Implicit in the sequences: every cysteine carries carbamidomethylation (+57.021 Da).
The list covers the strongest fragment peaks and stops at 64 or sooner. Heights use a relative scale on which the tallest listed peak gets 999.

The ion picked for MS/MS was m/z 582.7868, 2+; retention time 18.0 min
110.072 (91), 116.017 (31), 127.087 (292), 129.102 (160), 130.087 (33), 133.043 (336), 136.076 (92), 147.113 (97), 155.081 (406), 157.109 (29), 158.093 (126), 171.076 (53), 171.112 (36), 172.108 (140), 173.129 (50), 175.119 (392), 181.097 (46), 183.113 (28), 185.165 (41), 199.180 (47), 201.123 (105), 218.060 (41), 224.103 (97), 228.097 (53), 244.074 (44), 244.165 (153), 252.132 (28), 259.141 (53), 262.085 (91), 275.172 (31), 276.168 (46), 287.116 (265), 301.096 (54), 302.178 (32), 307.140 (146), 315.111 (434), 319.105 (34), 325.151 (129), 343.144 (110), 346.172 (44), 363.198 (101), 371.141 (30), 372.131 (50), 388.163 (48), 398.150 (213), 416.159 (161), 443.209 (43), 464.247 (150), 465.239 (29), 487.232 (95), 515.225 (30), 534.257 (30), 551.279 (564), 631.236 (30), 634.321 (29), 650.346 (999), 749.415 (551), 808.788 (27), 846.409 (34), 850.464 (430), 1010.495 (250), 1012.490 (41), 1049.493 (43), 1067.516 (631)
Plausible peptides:
1. PGCTVVSTSTR [near certain, 99%]
Modifications: only the fixed ones
Formula: C46H81N15O18S
Monoisotopic mass: 1163.5605 Da
Mass error: -1.2 ppm
Bond coverage: 10 of 10
Protein: Aconitate hydratase B (PHATRDRAFT_26290, B7FUR4)
Protein's organism: Phaeodactylum tricornutum
Peptide ends: one end was not made by the enzyme
Stretches of unproven order: none
Fragment assignments:
110.072 91 ?
116.017 31 ?
127.087 292 a2
129.102 160 ?
130.087 33 ?
133.043 336 imm(C(cam))
136.076 92 ?
147.113 97 ?
155.081 406 b2
157.109 29 y1-H2O
158.093 126 y1-NH3
171.076 53 ?
171.112 36 ?
172.108 140 ?
173.129 50 internal TV-CO
175.119 392 y1
181.097 46 ?
183.113 28 internal TV-H2O
185.165 41 ?
199.180 47 ?
201.123 105 internal TV
218.060 41 internal GC
224.103 97 ?
228.097 53 ?
244.074 44 internal CT-H2O
244.165 153 ?
252.132 28 ?
259.141 53 y2-NH3
262.085 91 internal CT
275.172 31 ?
276.168 46 y2
287.116 265 a3
301.096 54 internal GCT-H2O
302.178 32 ?
307.140 146 ?
315.111 434 b3
319.105 34 internal GCT
325.151 129 ?
343.144 110 ?
346.172 44 y3-NH3
363.198 101 y3
371.141 30 ?
372.131 50 ?
388.163 48 a4
398.150 213 b4-H2O
416.159 161 b4
443.209 43 ?
464.247 150 y4
465.239 29 ?
487.232 95 a5
515.225 30 b5
534.257 30 y10²⁺
551.279 564 y5
631.236 30 ?
634.321 29 ?
650.346 999 y6
749.415 551 y7
808.788 27 ?
846.409 34 ?
850.464 430 y8
1010.495 250 y9
1012.490 41 ?
1049.493 43 ?
1067.516 631 y10

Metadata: Sample origin: Phaeodactylum tricornutum. Protease: trypsin. The mass spectrometer used was Q Exactive HF, with HCD as the fragmentation method.